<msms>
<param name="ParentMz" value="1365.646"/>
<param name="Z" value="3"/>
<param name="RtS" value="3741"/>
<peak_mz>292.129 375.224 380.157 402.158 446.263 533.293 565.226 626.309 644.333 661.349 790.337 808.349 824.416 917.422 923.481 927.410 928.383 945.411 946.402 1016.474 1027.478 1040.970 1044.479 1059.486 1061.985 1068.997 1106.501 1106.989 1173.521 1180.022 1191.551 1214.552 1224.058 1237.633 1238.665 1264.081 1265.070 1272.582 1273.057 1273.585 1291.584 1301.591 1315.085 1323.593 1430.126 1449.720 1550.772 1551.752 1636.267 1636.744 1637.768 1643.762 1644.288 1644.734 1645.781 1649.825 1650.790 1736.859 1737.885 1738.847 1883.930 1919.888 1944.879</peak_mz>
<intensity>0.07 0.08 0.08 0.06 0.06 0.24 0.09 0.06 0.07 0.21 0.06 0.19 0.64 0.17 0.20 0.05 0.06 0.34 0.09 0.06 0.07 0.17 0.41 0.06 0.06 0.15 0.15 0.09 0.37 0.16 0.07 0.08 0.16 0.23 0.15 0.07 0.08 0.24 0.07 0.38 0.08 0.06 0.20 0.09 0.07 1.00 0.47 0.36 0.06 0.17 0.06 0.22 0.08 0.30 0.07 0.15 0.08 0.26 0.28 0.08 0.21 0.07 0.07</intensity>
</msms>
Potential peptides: {"TFSGDSNVHVEVKQDGGGEHMFSVTPDNSLVYQSADLK": "almost certain"}
Modifications: none
Elemental formula: C176H268N48O63S
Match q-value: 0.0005
Measured neutral mass: 4093.916 Da
Order taken from the database: T1-V8, K13-D15, G16-H20, P26-D27, N28-L30, D36-K38
Annotation: 292.129: internal-YQ; 375.224: y3; 446.263: y4; 533.293: y5; 644.333: y6-NH3; 661.349: y6; 790.337: b8-H2O; 808.349: b8; 824.416: y7; 923.481: y8; 927.410: b9-H2O; 928.383: b9-NH3; 945.411: b9; 1016.474: a10; 1040.970: b20++; 1044.479: b10; 1106.501: b21++; 1173.521: b11; 1180.022: b22++; 1214.552: b23-H2O++; 1237.633: y11; 1264.081: b24-H2O++; 1272.582: b12; 1273.057: b24++; 1315.085: b25-NH3++; 1323.593: b25++; 1449.720: y13; 1550.772: y14; 1636.267: b31++; 1643.762: b15; 1644.288: y30++; 1649.825: y15; 1736.859: y16; 1883.930: y17

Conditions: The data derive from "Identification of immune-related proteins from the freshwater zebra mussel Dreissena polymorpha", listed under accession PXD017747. The sample was prepared from Dreissena polymorpha. Proteins were proteolysed with trypsin. The mass spectrometer used for acquisition was Q Exactive HF.